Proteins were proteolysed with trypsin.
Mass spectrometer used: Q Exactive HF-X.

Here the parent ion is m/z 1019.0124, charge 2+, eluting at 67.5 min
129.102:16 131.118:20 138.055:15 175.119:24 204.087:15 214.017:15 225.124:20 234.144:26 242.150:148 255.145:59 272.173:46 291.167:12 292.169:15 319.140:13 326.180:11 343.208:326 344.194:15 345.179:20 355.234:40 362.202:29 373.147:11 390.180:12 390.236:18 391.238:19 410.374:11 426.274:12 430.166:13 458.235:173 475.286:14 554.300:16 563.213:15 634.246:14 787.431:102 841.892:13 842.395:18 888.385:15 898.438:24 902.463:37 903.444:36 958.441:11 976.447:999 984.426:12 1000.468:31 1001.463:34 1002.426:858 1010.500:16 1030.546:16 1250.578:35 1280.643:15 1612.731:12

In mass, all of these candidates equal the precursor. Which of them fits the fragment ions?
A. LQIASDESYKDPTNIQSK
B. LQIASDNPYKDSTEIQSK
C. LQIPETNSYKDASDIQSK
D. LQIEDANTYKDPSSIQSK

LQIASDESYKDPTNIQSK, listed as A. Count of matched b and y ions: 13 for A, 8 for B, 7 for C and 7 for D.

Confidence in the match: firm, 99%
Matched peaks:
y1-H2O: 129.102
b2-NH3: 225.124
y2: 234.144
b2: 242.150
y3-H2O: 344.194
y3-NH3: 345.179
b3: 355.234
y3: 362.202
b4: 426.274
y4: 475.286
y7: 787.431
y15++: 841.892
y15++ isotope: 842.395
y16++: 898.438
y8: 902.463
precursor-NH3++: 1010.500
y9: 1030.546
b11: 1250.578
y11: 1280.643